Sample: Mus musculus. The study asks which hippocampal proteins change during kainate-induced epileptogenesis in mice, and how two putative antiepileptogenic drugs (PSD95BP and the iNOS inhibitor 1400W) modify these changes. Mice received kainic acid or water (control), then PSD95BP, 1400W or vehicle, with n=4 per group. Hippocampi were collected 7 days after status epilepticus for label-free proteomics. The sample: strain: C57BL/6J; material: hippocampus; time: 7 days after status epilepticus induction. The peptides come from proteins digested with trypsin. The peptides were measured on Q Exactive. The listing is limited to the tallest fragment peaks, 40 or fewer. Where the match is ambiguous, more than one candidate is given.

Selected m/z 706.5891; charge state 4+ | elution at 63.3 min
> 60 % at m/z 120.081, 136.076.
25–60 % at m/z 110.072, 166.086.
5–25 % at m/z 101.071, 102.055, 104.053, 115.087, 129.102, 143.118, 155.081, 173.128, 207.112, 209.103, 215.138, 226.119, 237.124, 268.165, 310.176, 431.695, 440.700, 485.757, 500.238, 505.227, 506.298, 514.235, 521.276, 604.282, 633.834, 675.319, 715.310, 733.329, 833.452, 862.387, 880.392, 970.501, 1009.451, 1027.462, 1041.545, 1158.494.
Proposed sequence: ELSHHEFFMPGLVDTHIHAPQYAF
Confidence: probable
Modified residues: none; Monoisotopic mass: 2822.3275 Da; Precursor mass error: -0.1 ppm; Matched intensity: 76%; Cleavage: one end was not made by the enzyme
Ions assigned: 166.086 y1, 237.124 y2, 604.282 b5, 733.329 b6, 880.392 b7, 440.700 b7++, 1027.462 b8, 514.235 b8++, 1158.494 b9, 715.310 b6-H2O, 862.387 b7-H2O, 431.695 b7-H2O++, 1009.451 b8-H2O, 505.227 b8-H2O++, 102.055 a1, 215.138 a2, 155.081 int PG, 209.103 int HA, 226.119 int PQ, 268.165 int PGL, 101.071 Q immonium, 104.053 M immonium, 110.072 H immonium, 120.081 F immonium, 136.076 Y immonium